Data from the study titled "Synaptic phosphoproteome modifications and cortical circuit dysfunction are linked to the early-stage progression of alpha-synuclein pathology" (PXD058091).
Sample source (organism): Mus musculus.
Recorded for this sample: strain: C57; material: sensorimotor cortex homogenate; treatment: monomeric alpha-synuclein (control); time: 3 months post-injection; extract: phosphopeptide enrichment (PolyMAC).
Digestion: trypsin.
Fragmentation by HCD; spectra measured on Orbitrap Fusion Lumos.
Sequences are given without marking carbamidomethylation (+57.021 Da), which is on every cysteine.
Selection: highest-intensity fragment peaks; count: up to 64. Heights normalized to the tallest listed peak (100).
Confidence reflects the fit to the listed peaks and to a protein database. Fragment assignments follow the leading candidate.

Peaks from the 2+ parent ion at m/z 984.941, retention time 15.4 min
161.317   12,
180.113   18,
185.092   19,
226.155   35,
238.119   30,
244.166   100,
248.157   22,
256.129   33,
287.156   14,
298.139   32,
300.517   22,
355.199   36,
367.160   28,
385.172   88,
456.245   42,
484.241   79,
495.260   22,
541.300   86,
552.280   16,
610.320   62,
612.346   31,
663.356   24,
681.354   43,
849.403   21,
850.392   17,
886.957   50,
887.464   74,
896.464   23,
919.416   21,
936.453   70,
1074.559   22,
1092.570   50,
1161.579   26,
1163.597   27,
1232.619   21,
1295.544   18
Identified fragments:
m/z 185.09: b2
m/z 226.16: y2-H2O
m/z 238.12: b3-H2O
m/z 244.17: y2
m/z 256.13: b3
m/z 298.14: internal-PAE
m/z 355.20: y3-H2O
m/z 367.16: b4-H2O
m/z 385.17: b4
m/z 456.25: a5
m/z 484.24: b5
m/z 541.30: y5
m/z 610.32: y6-H3PO4
m/z 681.35: b7-H3PO4
m/z 1092.57: y11-H3PO4
m/z 1163.60: b12-H3PO4
Sequence: SPAEVKS[Phospho]PGEAKS[Phospho]PAEPK
Certainty: 0.99
Other candidates: none
Formula: C78H131N21O34P2
Calculated mass: 1967.8643 Da
Bonds covered: 6 of 17
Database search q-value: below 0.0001
Source protein: Neurofilament heavy polypeptide (Nefh, P19246)
Residues: 673-690
Organism: Mus musculus
Residues whose order the peaks leave open: S1-P2, K6-S13, P14-E16, P17-K18